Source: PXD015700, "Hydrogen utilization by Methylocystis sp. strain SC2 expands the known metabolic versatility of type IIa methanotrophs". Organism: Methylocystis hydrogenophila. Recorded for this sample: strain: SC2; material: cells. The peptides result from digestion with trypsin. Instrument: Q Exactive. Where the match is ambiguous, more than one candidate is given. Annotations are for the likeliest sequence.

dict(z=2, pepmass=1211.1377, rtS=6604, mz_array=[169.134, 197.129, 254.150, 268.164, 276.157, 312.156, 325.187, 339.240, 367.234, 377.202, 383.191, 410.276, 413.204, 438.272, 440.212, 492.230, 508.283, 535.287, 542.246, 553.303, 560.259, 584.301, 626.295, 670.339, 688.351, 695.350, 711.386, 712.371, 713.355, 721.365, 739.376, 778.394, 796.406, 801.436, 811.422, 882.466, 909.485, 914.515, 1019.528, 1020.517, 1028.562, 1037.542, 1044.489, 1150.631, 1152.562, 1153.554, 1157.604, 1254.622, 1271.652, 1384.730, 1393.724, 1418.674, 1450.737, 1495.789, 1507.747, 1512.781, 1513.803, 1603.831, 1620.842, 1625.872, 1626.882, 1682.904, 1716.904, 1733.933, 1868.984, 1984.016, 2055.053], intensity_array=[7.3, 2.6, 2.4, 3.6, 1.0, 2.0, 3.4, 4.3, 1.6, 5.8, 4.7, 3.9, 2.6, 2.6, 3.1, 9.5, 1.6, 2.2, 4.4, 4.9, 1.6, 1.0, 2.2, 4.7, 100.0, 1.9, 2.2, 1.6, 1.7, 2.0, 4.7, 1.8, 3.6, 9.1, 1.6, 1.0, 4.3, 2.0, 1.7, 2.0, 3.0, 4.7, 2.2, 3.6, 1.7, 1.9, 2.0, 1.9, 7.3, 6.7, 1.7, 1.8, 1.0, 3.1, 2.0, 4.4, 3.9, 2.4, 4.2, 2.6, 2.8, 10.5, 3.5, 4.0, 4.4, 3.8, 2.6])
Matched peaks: y2 +EK at 276.157, y3 +T at 377.202, y4 +D at 492.230, y6 +PV at 688.351, y7 +I at 801.436, y8 +L at 914.515, y9 +N at 1028.562, y10 +E at 1157.604, y11 +N at 1271.652, y12 +L at 1384.730, y13 +Q at 1512.781, y14 +L at 1625.872, y15 +G at 1682.904, y16 +W at 1868.984, y17 +D at 1984.016, y18 +A at 2055.053, b3 +LGP at 268.164, b4 +V at 367.234, b5 +A at 438.272, b6 +D at 553.303, b7 +W at 739.376, b8 +G at 796.406, b9 +L at 909.485, b10 +Q at 1037.542, b11 +L at 1150.631, b13 +NE at 1393.724, b14 +N at 1507.747, b15 +L at 1620.842, b16 +I at 1733.933, y6-H2O at 670.339, y11-NH3 at 1254.622, y13-NH3 at 1495.789, b6-H2O at 535.287, b7-H2O at 721.365, b8-H2O at 778.394, b10-H2O at 1019.528, b10-NH3 at 1020.517, b15-NH3 at 1603.831, b16-NH3 at 1716.904, a4 at 339.240, a5 at 410.276, a7 at 711.386, int PV-CO at 169.134, int PV at 197.129, int GPV at 254.150, int PVD at 312.156, int GPVA at 325.187, int PVAD at 383.191, int PVDT at 413.204, int PVDTE at 542.246, int PVADWG at 626.295, y14 iso1 at 1626.882
Proposed sequence: LGPVADWGLQLNENLIPVDTEK
Posterior probability: 99%
Competing matches: n/a
Modified residues: none; Precursor error: +0.9 ppm; Intensity explained: 91%; Bonds covered: 17 of 21; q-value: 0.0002; Measured neutral mass: 2420.261 Da; Residues whose order the peaks leave open: L1-P3, P17-V18, E21-K22